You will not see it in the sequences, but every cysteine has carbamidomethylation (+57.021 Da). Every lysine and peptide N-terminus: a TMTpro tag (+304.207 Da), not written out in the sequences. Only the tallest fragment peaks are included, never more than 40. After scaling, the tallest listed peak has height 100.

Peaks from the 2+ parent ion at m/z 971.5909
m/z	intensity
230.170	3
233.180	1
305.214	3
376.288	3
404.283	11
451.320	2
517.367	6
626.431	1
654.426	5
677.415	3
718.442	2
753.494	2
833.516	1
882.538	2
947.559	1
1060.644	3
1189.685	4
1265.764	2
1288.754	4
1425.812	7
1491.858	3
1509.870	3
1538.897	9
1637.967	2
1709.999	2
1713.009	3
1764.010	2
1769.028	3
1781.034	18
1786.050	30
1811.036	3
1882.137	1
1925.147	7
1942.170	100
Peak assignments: y1 +K at 451.320, y3 +PE at 677.415, y4 +R at 833.516, y5 +N at 947.559, y6 +L at 1060.644, y7 +E at 1189.685, y8 +V at 1288.754, y9 +H at 1425.812, y10 +L at 1538.897, b1 +V at 404.283, b2 +L at 517.367, b3 +H at 654.426, b4 +V at 753.494, b5 +E at 882.538, b8 +LNR at 1265.764, b10 +PE at 1491.858, a1 at 376.288, a3 at 626.431, prec at 1942.170, cleaved tag at 305.214
Proposed peptide: VLHVELNRPEK
Probability: 0.99
Elemental formula: C75[13C]14H150N20[15N]4O23
Theoretical neutral mass: 1941.1657 Da
Intensity explained: 69%
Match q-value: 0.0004
From protein: Delta(3,5)-Delta(2,4)-dienoyl-CoA isomerase, mitochondrial (ECH1, A0A9F5J3F1)
Organism: Python bivittatus
Measured neutral mass: 1941.167 Da

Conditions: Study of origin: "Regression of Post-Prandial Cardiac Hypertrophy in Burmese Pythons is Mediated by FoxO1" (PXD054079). Origin (species): Python bivittatus. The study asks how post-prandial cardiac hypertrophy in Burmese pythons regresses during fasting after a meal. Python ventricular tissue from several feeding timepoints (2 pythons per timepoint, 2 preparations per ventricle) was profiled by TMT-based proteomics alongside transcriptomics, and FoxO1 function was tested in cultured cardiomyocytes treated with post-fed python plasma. Sample conditions: material: heart ventricle tissue; mixed: pooled feeding timepoints (TMT multiplex). For digestion, trypsin was used. Acquisition instrument: Q Exactive HF-X. Fragment peaks have been charge-reduced to 1+ wherever their charge could be determined.